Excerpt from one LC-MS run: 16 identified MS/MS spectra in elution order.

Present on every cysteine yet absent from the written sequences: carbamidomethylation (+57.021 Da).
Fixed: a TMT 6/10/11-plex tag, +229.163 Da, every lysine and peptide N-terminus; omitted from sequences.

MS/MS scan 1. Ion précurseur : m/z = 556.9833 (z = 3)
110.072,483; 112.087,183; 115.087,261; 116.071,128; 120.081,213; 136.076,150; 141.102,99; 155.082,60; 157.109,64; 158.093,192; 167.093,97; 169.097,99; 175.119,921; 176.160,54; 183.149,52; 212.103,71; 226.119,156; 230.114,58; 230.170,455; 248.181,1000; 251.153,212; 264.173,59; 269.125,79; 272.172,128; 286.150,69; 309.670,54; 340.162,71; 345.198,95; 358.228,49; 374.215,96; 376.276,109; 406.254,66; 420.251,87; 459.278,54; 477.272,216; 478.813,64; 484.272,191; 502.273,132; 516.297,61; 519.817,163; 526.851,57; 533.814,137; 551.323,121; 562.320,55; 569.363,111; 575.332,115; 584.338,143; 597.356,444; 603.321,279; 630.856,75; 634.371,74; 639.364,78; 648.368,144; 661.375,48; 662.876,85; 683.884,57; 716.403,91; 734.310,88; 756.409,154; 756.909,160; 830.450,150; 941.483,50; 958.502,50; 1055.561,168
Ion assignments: 112.087 immonium R-NH3; 157.109 y1-H2O; 158.093 y1-NH3; 175.119 y1; 212.103 int TQ-H2O; 226.119 int PQ; 230.114 int TQ; 230.170 cleaved tag; 251.153 b2^2; 286.150 y2-NH3; 340.162 int PQN; 345.198 b1; 374.215 y3; 420.251 b5^2; 477.272 b6^2; 484.272 b2-NH3; 502.273 y4; 533.814 b7^2; 575.332 b8-H2O^2; 584.338 b8^2; 597.356 b3-NH3; 603.321 y5; 639.364 b9-H2O^2; 648.368 b9^2; 662.876 y11^2; 683.884 b10^2; 716.403 y6; 830.450 y7; 941.483 y8-NH3; 958.502 y8; 1055.561 y9
Putative peptide: DRLPQNLTQAQR - 0.99
Mass error: +0.6 ppm
Bonds covered: 11 of 11
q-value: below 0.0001
Species: Synechococcus elongatus

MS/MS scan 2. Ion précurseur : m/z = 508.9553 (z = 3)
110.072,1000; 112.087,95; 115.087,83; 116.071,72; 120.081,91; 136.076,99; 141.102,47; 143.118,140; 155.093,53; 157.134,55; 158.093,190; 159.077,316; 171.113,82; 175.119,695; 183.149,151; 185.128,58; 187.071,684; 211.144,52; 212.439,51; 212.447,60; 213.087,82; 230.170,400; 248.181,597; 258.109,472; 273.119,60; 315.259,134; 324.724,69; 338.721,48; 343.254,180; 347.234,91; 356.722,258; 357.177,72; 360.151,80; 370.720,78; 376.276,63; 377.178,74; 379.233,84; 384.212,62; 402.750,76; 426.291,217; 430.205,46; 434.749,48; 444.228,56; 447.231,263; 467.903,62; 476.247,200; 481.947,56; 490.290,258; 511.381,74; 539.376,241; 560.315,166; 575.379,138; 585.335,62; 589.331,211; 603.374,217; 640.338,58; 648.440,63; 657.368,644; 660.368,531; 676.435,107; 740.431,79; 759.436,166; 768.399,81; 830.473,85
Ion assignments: 110.072 immonium H; 112.087 immonium R-NH3; 158.093 y1-NH3; 175.119 y1; 230.170 cleaved tag; 273.119 int GGTG; 315.259 a1; 343.254 b1; 370.720 b4^2; 384.212 y8-H2O^2; 426.291 b2-CH4SO; 430.205 y5-NH3; 434.749 b5^2; 447.231 y5; 490.290 b2; 539.376 b3-CH4SO; 560.315 y6; 575.379 a3; 603.374 b3; 640.338 y7-NH3; 657.368 y7; 676.435 b4-CH4SO; 740.431 b4; 768.399 y8-NH3
Putative peptide: IM[Oxidation]IHQPLGGTGR - 0.99
Mass error: -0.3 ppm
Bonds covered: 8 of 11
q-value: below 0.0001
Species: Synechococcus elongatus

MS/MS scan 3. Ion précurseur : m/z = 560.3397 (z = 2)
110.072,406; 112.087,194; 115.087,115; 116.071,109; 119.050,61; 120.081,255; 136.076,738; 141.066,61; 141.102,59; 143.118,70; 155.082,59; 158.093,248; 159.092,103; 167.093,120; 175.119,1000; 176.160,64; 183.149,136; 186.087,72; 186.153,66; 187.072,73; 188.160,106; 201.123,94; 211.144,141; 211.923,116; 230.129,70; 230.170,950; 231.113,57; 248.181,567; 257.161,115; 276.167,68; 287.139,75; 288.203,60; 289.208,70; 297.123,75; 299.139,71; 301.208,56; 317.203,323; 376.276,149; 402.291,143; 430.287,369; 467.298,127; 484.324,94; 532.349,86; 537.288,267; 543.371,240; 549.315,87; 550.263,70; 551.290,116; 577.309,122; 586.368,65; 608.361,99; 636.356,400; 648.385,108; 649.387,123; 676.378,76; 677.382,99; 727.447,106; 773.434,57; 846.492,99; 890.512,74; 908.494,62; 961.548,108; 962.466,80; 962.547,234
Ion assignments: 112.087 immonium R-NH3; 136.076 immonium Y; 158.093 y1-NH3; 175.119 y1; 230.170 cleaved tag; 257.161 y2-NH3; 467.298 y4-NH3; 484.324 y4; 537.288 b3; 608.361 a4; 636.356 b4; 727.447 y7; 846.492 b6
Putative peptide: YGSVPIVR - 0.99
Mass error: -0.2 ppm
Bonds covered: 5 of 7
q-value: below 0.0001

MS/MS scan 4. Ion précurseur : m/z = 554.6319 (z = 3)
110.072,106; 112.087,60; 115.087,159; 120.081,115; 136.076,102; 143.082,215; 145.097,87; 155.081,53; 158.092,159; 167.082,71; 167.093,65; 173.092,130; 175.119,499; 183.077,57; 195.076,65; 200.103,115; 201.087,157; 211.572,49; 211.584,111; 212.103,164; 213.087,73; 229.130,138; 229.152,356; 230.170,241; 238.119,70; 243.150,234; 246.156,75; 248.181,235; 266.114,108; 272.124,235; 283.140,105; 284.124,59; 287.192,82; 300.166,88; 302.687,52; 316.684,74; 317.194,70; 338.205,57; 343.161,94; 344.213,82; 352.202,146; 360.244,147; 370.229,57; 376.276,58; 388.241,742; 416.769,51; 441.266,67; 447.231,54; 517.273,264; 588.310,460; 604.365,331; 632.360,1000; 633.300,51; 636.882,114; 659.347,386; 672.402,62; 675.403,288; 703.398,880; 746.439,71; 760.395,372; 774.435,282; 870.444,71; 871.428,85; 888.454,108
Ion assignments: 112.087 immonium R-NH3; 115.087 int AA-CO; 120.081 immonium F; 143.082 int AA; 145.097 int TA-CO; 155.081 int TA-H2O; 158.092 y1-NH3; 173.092 int TA; 175.119 y1; 183.077 int AE-H2O; 200.103 int AQ; 201.087 int AE; 229.130 y2-NH3; 230.170 cleaved tag; 246.156 y2; 272.124 int AAE; 287.192 b1; 300.166 y3-NH3; 317.194 y3; 343.161 int AAEA; 360.244 a2; 370.229 b2-H2O; 388.241 b2; 517.273 y5; 588.310 y6; 604.365 a4; 632.360 b4; 659.347 y7; 675.403 a5; 703.398 b5; 746.439 a6; 760.395 y8; 774.435 b6; 870.444 y9-H2O; 871.428 y9-NH3; 888.454 y9
Putative peptide: GTPFAAQTAAEAAAR - 0.99
Mass error: +0.2 ppm
Bonds covered: 12 of 14
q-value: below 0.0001
Species: Synechococcus elongatus

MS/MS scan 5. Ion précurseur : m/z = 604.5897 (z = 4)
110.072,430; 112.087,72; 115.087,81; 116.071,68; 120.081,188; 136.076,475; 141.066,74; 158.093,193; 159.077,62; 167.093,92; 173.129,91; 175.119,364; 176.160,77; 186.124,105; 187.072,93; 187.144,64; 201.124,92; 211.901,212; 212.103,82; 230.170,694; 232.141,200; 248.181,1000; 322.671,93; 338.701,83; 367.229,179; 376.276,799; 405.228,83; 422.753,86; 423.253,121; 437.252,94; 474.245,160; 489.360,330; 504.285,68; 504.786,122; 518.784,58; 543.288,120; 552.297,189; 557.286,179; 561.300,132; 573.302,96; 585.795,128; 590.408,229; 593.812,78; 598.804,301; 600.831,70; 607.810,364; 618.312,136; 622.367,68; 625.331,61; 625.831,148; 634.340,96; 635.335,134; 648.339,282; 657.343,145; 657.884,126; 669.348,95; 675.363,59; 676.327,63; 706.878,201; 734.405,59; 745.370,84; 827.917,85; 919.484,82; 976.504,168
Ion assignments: 110.072 immonium H; 136.076 immonium Y; 230.170 cleaved tag; 376.276 y1; 437.252 int HTVV; 489.360 y2; 557.286 b9^2; 590.408 y3; 598.804 b10-H2O^2; 607.810 b10^2; 618.312 b4-NH3; 635.335 b4; 648.339 b11-H2O^2; 657.343 b11^2; 706.878 b12^2; 734.405 b5; 919.484 b7; 976.504 b8
Putative peptide: YQGGVNAGHTVVVGEQTLK - 0.99
Mass error: -1.1 ppm
Bonds covered: 11 of 18
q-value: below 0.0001

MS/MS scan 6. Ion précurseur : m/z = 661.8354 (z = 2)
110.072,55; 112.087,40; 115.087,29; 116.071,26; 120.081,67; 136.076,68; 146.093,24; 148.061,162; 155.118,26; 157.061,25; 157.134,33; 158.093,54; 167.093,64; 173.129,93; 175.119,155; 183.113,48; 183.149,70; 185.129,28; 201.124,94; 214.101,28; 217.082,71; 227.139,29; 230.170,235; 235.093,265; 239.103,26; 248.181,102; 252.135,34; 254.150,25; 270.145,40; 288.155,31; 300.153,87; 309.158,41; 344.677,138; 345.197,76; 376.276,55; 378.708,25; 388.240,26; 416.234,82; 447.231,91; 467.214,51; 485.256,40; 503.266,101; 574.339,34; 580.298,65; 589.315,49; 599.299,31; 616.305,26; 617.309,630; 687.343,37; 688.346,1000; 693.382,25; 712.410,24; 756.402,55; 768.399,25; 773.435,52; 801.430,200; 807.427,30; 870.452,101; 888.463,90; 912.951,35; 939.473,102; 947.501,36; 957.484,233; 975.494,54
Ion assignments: 148.061 y1; 157.134 int AL-CO; 173.129 int LS-CO; 183.113 int LS-H2O; 185.129 int AL; 201.124 int LS; 217.082 y2-H2O; 230.170 cleaved tag; 235.093 y2; 270.145 int LSS-H2O; 288.155 int LSS; 345.197 b1; 388.240 a2; 416.234 b2; 485.256 b3-H2O; 503.266 b3; 589.315 a4; 599.299 b4-H2O; 617.309 b4; 688.346 b5; 773.435 a6; 801.430 b6; 870.452 b7-H2O; 888.463 b7; 947.501 a8; 957.484 b8-H2O; 975.494 b8
Putative peptide: DASNALSSISE - 0.99
Mass error: -0.1 ppm
Bonds covered: 10 of 10
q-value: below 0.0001

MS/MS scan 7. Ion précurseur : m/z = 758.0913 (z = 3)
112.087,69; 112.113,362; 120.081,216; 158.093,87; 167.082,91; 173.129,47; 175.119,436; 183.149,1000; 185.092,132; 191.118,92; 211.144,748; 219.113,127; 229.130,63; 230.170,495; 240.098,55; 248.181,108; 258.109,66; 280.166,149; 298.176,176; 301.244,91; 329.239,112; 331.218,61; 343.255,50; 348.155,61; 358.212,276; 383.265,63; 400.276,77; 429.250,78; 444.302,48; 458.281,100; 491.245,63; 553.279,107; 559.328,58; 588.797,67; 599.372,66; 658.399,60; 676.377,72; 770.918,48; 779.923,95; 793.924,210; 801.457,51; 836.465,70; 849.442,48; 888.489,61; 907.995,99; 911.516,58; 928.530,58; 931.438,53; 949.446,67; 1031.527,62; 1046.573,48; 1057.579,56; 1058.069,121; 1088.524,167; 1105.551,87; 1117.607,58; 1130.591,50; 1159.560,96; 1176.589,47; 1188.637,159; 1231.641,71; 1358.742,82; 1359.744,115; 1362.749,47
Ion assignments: 112.087 immonium R-NH3; 158.093 y1-NH3; 175.119 y1; 229.130 y2-NH3; 230.170 cleaved tag; 343.255 b1; 458.281 b2; 559.328 b3; 658.399 b4; 770.918 b13-H2O^2; 779.923 b13^2; 801.457 y8; 836.465 b14^2; 888.489 y9; 907.995 y18^2; 911.516 b6-NH3; 1130.591 y12; 1231.641 y13
Putative peptide: IDTVNRITGNASSIVANAAR - 0.99
Mass error: +1.0 ppm
Bonds covered: 11 of 19
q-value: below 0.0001
Further peaks fit a co-eluting peptide: VAAGALESFPVAR, charge 2, m/z 758.94; its peaks: 400.276 b2; 599.372 b5; 676.377 y6; 928.530 b8; 1117.607 y11; 1188.637 y12

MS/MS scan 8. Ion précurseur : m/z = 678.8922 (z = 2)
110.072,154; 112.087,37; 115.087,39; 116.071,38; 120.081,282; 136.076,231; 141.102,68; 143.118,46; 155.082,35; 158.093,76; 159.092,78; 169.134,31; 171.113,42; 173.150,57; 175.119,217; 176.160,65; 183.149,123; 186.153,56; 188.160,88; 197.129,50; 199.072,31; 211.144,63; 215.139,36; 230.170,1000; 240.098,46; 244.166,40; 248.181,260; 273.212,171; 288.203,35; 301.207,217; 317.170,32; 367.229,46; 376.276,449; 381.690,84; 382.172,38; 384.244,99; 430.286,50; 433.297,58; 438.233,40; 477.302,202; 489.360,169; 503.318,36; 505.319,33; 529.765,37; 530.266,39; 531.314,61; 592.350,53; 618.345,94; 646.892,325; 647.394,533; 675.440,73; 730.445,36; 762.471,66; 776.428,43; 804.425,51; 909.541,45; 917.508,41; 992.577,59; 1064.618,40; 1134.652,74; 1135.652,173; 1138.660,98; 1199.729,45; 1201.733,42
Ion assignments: 120.081 immonium F; 159.092 immonium W; 230.170 cleaved tag; 273.212 a1; 301.207 b1; 376.276 y1; 384.244 b2-CH4SO; 489.360 y2; 531.314 b3-CH4SO; 618.345 b4-CH4SO; 646.892 prec-CH4SO^2; 675.440 y3; 762.471 y4; 804.425 b5-CH4SO; 909.541 y5; 917.508 b6-CH4SO; 992.577 y6-CH4SO
Putative peptide: AM[Oxidation]FSWLK - 0.99
Mass error: +1.6 ppm
Bonds covered: 6 of 6
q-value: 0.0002

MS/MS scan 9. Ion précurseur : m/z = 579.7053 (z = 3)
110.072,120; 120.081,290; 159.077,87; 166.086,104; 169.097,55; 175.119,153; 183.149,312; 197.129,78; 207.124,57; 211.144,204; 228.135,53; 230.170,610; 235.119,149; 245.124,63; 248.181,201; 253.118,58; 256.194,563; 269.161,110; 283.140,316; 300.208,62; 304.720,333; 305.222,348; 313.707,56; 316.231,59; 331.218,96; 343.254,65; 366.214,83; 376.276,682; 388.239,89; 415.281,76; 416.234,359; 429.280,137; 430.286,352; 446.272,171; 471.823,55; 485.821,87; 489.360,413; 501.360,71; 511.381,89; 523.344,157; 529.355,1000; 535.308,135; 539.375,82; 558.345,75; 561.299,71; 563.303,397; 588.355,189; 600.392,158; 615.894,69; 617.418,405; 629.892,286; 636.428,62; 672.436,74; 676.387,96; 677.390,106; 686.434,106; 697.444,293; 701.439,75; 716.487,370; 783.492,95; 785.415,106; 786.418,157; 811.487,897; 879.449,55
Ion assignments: 230.170 cleaved tag; 283.140 int PAN; 331.218 b1; 376.276 y1; 430.286 b2; 489.360 y2; 501.360 a3; 529.355 b3; 600.392 y3-NH3; 617.418 y3; 697.444 b5; 716.487 y4; 783.492 a6; 811.487 b6
Putative peptide: TVVPANPLVQLK - 0.99
Mass error: -1.4 ppm
Bonds covered: 9 of 11
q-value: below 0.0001
Species: Synechococcus elongatus

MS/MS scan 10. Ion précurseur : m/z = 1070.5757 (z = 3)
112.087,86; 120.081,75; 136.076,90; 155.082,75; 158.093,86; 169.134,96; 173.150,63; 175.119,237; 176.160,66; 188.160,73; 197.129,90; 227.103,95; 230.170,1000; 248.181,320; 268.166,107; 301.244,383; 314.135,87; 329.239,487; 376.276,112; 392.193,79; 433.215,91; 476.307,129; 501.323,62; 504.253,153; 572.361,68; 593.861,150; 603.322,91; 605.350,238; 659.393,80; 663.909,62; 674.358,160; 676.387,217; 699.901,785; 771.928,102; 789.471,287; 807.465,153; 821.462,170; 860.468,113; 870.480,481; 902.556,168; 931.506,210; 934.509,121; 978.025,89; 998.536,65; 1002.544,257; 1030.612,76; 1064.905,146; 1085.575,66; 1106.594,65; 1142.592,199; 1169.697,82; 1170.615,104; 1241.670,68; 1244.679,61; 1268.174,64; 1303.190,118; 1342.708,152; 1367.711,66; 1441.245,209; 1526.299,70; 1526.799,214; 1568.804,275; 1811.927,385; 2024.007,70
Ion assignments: 112.087 immonium R-NH3; 120.081 immonium F; 158.093 y1-NH3; 169.134 int VP-CO; 175.119 y1; 197.129 int VP; 227.103 int PE; 230.170 cleaved tag; 268.166 int PVA; 301.244 a1; 314.135 int PES; 329.239 b1; 433.215 y5; 476.307 b2; 504.253 y6; 593.861 b8^2; 603.322 y7; 605.350 b3; 674.358 y8; 676.387 b4; 699.901 b10^2; 771.928 b12^2; 789.471 b5; 821.462 b13^2; 870.480 y10; 902.556 b6; 934.509 b15^2; 978.025 b16^2; 998.536 y11; 1030.612 b7; 1064.905 prec-NH3^3; 1085.575 y12; 1106.594 b19^2; 1142.592 y13; 1169.697 b8-NH3; 1170.615 b20^2; 1303.190 y27^2; 1342.708 y15; 1367.711 y28^2; 1441.245 y29^2; 1568.804 y17; 1811.927 y20; 2024.007 y22
Putative peptide: VFEALIQRPDGSVPESLGSQPVAVASGGGR - 0.99
Mass error: +0.3 ppm
Bonds covered: 22 of 29
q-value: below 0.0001

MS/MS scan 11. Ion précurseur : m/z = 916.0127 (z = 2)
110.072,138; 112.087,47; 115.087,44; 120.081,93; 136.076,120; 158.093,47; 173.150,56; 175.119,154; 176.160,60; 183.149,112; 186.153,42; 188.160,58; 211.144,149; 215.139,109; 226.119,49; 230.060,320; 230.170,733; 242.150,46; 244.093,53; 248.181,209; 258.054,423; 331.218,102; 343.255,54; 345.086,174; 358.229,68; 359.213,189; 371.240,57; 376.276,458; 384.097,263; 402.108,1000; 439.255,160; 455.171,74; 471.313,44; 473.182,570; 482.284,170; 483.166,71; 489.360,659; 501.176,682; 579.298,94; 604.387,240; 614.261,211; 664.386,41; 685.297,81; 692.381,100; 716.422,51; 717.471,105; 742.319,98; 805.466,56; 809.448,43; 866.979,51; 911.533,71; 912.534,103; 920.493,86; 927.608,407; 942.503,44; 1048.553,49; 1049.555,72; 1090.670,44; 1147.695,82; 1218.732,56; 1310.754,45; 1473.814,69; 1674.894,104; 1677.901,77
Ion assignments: 112.087 immonium R-NH3; 136.076 immonium Y; 215.139 y2; 230.170 cleaved tag; 331.218 a1; 359.213 b1; 371.240 y3; 579.298 b3; 664.386 a4; 692.381 b4; 805.466 b5; 911.533 y8; 920.493 b6; 1048.553 b7
Putative peptide: EYGLIDQVIAERPV - 0.90
Mass error: +1.0 ppm
Bonds covered: 8 of 13
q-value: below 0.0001
Species: Synechococcus elongatus

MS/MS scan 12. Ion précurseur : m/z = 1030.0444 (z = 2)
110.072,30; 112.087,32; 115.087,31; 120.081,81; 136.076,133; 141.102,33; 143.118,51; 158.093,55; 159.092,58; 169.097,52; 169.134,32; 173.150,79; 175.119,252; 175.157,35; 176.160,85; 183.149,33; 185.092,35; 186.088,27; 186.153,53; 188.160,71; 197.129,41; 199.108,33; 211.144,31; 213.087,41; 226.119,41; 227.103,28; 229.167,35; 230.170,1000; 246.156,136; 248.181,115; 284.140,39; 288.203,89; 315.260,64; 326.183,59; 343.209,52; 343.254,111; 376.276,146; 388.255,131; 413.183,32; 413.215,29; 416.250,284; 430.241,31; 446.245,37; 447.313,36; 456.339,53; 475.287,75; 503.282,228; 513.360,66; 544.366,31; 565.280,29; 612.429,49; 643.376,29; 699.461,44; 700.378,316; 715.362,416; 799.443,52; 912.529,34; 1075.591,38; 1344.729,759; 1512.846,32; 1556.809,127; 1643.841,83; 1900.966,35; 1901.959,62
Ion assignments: 112.087 immonium R-NH3; 136.076 immonium Y; 141.102 int PA-CO; 158.093 y1-NH3; 159.092 immonium W; 169.097 int PA; 175.119 y1; 185.092 int SP; 186.088 int AN; 213.087 int PD; 230.170 cleaved tag; 246.156 y2; 326.183 y3-NH3; 343.209 y3; 388.255 a1; 413.215 y4-NH3; 416.250 b1; 430.241 y4; 475.287 a2; 503.282 b2; 715.362 b4; 799.443 y8; 912.529 y9; 1075.591 y10; 1344.729 y13; 1556.809 y15; 1643.841 y16
Putative peptide: WSPDPATYIANALSPAR - 0.99
Mass error: +0.3 ppm
Bonds covered: 10 of 16
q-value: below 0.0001
Further peaks fit a co-eluting peptide: LLGVSPTLINKYESGEIDPWEIR, charge 3, m/z 1029.91; its peaks: 288.203 y2; 456.339 b2; 513.360 b3; 612.429 b4; 699.461 b5; 700.378 y5

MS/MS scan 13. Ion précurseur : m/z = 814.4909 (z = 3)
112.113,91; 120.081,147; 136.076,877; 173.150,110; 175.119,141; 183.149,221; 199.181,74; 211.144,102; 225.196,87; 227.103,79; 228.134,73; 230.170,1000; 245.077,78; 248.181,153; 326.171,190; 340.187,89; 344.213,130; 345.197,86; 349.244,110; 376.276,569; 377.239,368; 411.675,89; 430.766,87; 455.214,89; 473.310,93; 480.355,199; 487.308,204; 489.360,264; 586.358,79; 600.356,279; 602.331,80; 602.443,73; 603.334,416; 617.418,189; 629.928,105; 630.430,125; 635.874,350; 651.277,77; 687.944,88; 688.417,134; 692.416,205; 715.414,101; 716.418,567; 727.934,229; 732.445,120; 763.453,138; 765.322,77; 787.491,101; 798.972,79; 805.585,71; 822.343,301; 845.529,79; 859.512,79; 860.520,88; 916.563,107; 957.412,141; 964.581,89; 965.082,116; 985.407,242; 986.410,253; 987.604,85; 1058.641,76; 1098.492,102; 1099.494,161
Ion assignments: 230.170 cleaved tag; 340.187 int LPE; 345.197 b1; 376.276 y1; 430.766 b4^2; 487.308 b5^2; 489.360 y2; 600.356 b7^2; 617.418 y3; 635.874 b8^2; 692.416 b9^2; 715.414 y4-NH3; 727.934 b10^2; 732.445 y4; 763.453 b11^2; 798.972 b12^2; 845.529 y5; 860.520 b4; 916.563 y6; 987.604 y7; 1058.641 y8
Putative peptide: DASKLPEAIAAALDQLK - 0.99
Mass error: -0.0 ppm
Bonds covered: 13 of 16
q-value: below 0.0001

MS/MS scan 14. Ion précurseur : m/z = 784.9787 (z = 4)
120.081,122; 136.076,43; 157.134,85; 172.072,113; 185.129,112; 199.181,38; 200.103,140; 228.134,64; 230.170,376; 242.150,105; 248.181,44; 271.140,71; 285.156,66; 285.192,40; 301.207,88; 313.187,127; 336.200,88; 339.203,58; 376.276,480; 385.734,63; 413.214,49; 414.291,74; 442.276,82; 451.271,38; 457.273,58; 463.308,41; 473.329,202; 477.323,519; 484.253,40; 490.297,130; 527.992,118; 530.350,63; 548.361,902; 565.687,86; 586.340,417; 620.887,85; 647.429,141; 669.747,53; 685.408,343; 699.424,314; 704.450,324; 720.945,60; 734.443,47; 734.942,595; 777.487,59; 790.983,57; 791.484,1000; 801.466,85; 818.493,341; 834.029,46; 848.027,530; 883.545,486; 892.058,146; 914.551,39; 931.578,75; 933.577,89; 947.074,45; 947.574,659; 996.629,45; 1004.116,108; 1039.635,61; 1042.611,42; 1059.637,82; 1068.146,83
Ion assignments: 157.134 int IA-CO; 172.072 int NG; 185.129 int IA; 200.103 int AQ; 228.134 int IN; 230.170 cleaved tag; 242.150 int QI; 271.140 int NGV; 285.156 int ING; 301.207 b1; 313.187 int IAQ; 376.276 y1; 414.291 b2; 477.323 y2; 530.350 y3-H2O; 548.361 y3; 586.340 b4; 620.887 b8^2; 647.429 y4; 685.408 b9^2; 699.424 b5; 704.450 y5; 734.942 b10^2; 791.484 b11^2; 801.466 y6-NH3; 818.493 y6; 848.027 b12^2; 883.545 b13^2; 914.551 y7-NH3; 931.578 y7; 947.574 b14^2; 1004.116 b15^2; 1039.635 b16^2; 1042.611 y9-NH3; 1059.637 y9; 1068.146 b17^2
Putative peptide: AIGDLPSKEVLIAQIAGAINGVATK - 0.99
Mass error: +0.5 ppm
Bonds covered: 21 of 24
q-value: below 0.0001
Species: Synechococcus elongatus

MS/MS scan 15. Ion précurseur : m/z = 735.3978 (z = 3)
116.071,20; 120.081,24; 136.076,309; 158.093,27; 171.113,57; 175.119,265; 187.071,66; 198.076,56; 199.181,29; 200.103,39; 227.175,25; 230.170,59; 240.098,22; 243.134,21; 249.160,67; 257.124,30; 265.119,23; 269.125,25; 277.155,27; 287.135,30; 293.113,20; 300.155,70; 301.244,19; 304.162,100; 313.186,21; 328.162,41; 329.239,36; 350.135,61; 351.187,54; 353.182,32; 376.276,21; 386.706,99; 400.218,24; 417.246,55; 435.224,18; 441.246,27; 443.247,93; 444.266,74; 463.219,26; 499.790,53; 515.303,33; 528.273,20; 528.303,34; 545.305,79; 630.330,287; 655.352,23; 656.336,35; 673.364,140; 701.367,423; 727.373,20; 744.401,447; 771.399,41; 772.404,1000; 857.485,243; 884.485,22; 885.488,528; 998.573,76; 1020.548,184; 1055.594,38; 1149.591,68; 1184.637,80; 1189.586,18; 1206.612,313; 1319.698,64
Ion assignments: 136.076 immonium Y; 158.093 y1-NH3; 171.113 int LG; 175.119 y1; 187.071 int DA; 199.181 int LL-CO; 200.103 int AQ; 227.175 int LL; 230.170 cleaved tag; 243.134 int LE; 249.160 int YI-CO; 257.124 int QQ; 265.119 int EY-CO; 277.155 int YI; 287.135 y2-NH3; 293.113 int EY; 300.155 int LGE; 301.244 a1; 304.162 y2; 313.186 int IAQ; 328.162 int AQQ; 329.239 b1; 350.135 int GEY; 400.218 y3-NH3; 417.246 y3; 441.246 int IAQQ; 444.266 b2; 463.219 int LGEY; 515.303 b3; 528.273 y4-NH3; 545.305 y4; 630.330 b4; 655.352 y5-H2O; 656.336 y5-NH3; 673.364 y5; 701.367 b5; 727.373 y6-NH3; 744.401 y6; 772.404 b6; 857.485 y7; 885.488 b7; 998.573 b8; 1020.548 y8; 1055.594 b9; 1149.591 y9; 1184.637 b10; 1189.586 y10-NH3; 1206.612 y10; 1319.698 y11
Putative peptide: VDADAALLGEYIAQQLER - 0.99
Mass error: +1.3 ppm
Bonds covered: 17 of 17
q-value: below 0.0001
Species: Synechococcus elongatus

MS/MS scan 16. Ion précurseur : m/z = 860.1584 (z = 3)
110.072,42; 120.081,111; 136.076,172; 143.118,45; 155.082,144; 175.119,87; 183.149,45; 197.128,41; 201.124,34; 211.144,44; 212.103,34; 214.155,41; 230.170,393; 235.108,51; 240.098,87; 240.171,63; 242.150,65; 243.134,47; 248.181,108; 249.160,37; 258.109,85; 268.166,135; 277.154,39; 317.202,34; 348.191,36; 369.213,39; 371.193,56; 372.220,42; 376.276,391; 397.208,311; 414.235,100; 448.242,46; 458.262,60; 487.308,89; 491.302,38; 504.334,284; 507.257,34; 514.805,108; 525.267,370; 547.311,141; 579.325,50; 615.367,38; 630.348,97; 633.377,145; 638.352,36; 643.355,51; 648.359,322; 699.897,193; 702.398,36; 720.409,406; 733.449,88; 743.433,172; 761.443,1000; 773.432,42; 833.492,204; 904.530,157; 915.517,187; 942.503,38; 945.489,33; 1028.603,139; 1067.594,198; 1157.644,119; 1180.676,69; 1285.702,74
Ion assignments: 136.076 immonium Y; 155.082 int PG; 183.149 int LP-CO; 201.124 int VT; 211.144 int LP; 214.155 int QL-CO; 230.170 cleaved tag; 235.108 int YA; 240.098 int EQ-H2O; 242.150 int QL; 243.134 int LE; 249.160 int IY-CO; 258.109 int EQ; 268.166 int LPG; 277.154 int IY; 317.202 b1; 348.191 int IYA; 369.213 int TLPG; 371.193 int LEQ; 376.276 y1; 397.208 int PGLE; 448.242 b2; 487.308 y2-NH3; 504.334 y2; 525.267 int PGLEQ; 547.311 b3; 615.367 y3-H2O; 630.348 b4-H2O; 633.377 y3; 638.352 int PGLEQL; 648.359 b4; 702.398 y4-H2O; 720.409 y4; 733.449 a5; 743.433 b5-H2O; 761.443 b5; 833.492 y5; 904.530 y6; 915.517 b7; 1028.603 b8; 1067.594 y7; 1157.644 b9; 1180.676 y8; 1285.702 b10
Putative peptide: SMVTLPGLEQLIYAISEQK - 0.99
Mass error: +1.6 ppm
Bonds covered: 17 of 18
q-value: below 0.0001

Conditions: Sample organism: Synechococcus elongatus PCC 7942 = FACHB-805. Protein pellets digested with trypsin in ammonium bicarbonate/trifluoroethanol after TCEP/iodoacetamide; C18 StageTip cleanup; TMT labelling, pooled, SepPak cleanup; nanoLC C18 125 min gradient; Q Exactive HF-X, top-10 HCD. Conditions of this sample: strain: PCC 7942. Proteins were subjected to digestion with trypsin.